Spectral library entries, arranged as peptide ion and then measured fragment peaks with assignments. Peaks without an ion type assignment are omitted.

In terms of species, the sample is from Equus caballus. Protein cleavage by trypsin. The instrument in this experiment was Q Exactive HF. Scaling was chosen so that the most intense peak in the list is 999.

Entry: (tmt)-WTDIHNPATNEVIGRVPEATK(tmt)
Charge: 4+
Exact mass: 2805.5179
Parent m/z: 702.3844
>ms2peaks
> 110.072, 999 [immonium H]
> 632.324, 605 [b3]
> 230.170, 495 [tag ion]
> 745.408, 399 [b4]
> 906.014, 307 [y15++]
> 376.276, 217 [y1]
> 498.759, 170 [b6++]
> 821.969, 168 [y13++]
> 774.456, 134 [y5]
> 441.737, 114 [b5++]
> 857.488, 87 [y14++]
> 252.109, 79 [int(HN)]
> 649.904, 78 [y10++]
> 963.036, 74 [y16++]
> 600.368, 71 [y9++]
> 169.097, 68 [int(PA)]
> 251.150, 58 [int(IH)]
> 714.424, 54 [y11++]
> 141.102, 51 [int(PA-CO)]
> 882.463, 50 [b5]
Certainty: almost certain, 99%

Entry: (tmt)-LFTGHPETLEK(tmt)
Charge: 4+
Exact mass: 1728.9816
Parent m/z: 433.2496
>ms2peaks
> 376.275, 999 [y1]
> 110.072, 872 [immonium H]
> 505.318, 476 [y2]
> 648.391, 445 [b4]
> 230.170, 431 [tag ion]
> 120.081, 377 [immonium F]
> 487.307, 351 [y2-H2O]
> 343.254, 275 [b1]
> 785.450, 273 [b5]
> 757.455, 202 [a5]
> 490.322, 175 [b2]
> 393.229, 131 [b5++]
> 227.103, 107 [int(PE)]
> 591.371, 95 [b3]
> 506.277, 85 [b7++]
> 244.157, 83 [y2-H2O++]
> 199.108, 76 [int(PE-CO)]
> 315.259, 74 [a1]
> 547.795, 55 [b8-H2O++]
> 630.381, 50 [b4-H2O]
Certainty: almost certain, 99%

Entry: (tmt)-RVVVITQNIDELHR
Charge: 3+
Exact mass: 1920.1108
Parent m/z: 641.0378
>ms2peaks
> 110.072, 999 [immonium H]
> 230.170, 785 [tag ion]
> 175.119, 526 [y1]
> 669.331, 339 [y5]
> 554.304, 301 [y4]
> 896.458, 257 [y7]
> 683.475, 219 [b4]
> 342.241, 186 [b4++]
> 666.449, 166 [b4-NH3]
> 782.414, 159 [y6]
> 513.336, 152 [b7++]
> 1125.564, 151 [y9]
> 398.783, 147 [b5++]
> 567.381, 140 [b3-NH3]
> 425.262, 139 [y3]
> 570.352, 129 [b8++]
> 312.177, 127 [y2]
> 684.414, 126 [b10++]
> 1024.516, 101 [y8]
> 295.151, 98 [y2-NH3]
> 158.092, 88 [y1-NH3]
> 655.482, 88 [a4]
> 449.306, 85 [b6++]
> 292.707, 85 [b3++]
> 1007.491, 85 [y8-NH3]
> 504.332, 85 [b7-H2O++]
Certainty: almost certain, 99%

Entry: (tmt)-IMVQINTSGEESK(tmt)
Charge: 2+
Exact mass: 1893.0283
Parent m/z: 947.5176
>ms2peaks
> 230.170, 999 [tag ion]
> 474.295, 476 [b2]
> 343.254, 429 [b1]
> 701.421, 365 [b4]
> 573.363, 326 [b3]
> 1080.538, 284 [y8]
> 315.259, 282 [a1]
> 376.276, 240 [y1]
> 463.308, 172 [y2]
> 865.445, 168 [y6]
> 814.506, 140 [b5]
> 592.351, 122 [y3]
> 939.010, 112 [p-NH3++]
> 778.414, 111 [y5]
> 966.495, 109 [y7]
> 1321.683, 107 [y10]
> 928.552, 102 [b6]
> 1193.625, 102 [y9]
> 1551.784, 100 [y12]
> 545.368, 77 [a3]
> 673.428, 74 [a4]
> 1420.742, 60 [y11]
> 721.393, 57 [y4]
> 1304.663, 57 [y10-NH3]
> 938.512, 53 [p-H2O++]
> 1029.597, 50 [b7]
Certainty: almost certain, 99%